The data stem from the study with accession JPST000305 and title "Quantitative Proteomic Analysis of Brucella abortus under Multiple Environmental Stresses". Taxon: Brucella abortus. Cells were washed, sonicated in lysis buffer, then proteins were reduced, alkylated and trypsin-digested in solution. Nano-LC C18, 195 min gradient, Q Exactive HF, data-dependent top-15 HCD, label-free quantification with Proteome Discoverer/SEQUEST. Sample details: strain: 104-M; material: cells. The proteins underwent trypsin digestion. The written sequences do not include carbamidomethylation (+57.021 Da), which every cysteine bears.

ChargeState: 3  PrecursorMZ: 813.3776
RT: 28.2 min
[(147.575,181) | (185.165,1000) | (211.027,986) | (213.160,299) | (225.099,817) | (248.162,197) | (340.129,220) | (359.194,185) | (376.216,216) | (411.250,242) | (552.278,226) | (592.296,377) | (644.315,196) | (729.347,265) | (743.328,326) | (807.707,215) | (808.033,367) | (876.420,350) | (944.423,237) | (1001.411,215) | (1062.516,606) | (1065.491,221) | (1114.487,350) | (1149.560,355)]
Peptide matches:
1. LVSHDFNHDSHSSVFHTDQTK, probability 99%
Monoisotopic mass: 2437.1047 Da; Mass error: +2.6 ppm; Share of listed intensity explained: 62%; Source protein: Glyceraldehyde-3-phosphate dehydrogenase (gap, Q57BF2); Residues: 281-301; Organism: Brucella abortus; Precursor neutral mass: 2437.111 Da; Residues whose order the peaks leave open: L1-V2, S3-D5, F6-D9, S10-H11, S13-V14, T17-D18, T20-K21
Fragment matches: a2 = 185.17; SH internal = 225.10; y9 = 1062.52; y5 = 592.30; y10 = 1149.56; y7 = 876.42; b2 = 213.16; y6 = 729.35; b5 = 552.28; b9 = 1065.49; y3 = 376.22; parent-NH3+++ = 807.71; y2 = 248.16; y3-NH3 = 359.19